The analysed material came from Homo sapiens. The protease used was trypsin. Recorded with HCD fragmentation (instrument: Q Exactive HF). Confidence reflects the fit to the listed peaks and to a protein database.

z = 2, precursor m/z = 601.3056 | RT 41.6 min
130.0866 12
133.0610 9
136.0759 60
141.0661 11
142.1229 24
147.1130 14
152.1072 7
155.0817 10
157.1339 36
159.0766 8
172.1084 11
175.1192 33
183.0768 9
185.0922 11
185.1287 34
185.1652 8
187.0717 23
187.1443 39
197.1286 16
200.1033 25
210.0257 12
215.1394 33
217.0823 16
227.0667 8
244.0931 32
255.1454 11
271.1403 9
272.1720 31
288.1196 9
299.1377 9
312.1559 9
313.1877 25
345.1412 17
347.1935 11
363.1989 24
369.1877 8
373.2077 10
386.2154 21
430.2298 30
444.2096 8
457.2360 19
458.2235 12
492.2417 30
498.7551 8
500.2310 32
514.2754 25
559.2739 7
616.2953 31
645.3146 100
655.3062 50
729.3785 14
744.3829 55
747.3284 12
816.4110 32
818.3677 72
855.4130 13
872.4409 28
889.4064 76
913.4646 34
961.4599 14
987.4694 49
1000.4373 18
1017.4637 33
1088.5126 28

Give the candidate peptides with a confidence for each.
LTDQVMQNPR [0.99]

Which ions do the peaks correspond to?
175.1192 = y1, 187.1443 = a2, 197.1286 = b2-H2O, 215.1394 = b2, 255.1454 = y2-NH3, 272.1720 = y2, 312.1559 = b3-H2O, 345.1412 = int(TDQ), 369.1877 = y3-NH3, 386.2154 = y3, 430.2298 = a4, 444.2096 = int(TDQV), 458.2235 = b4, 514.2754 = y4, 645.3146 = y5, 744.3829 = y6, 855.4130 = y7-NH3, 872.4409 = y7, 987.4694 = y8, 1088.5126 = y9

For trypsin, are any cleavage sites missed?
It has none.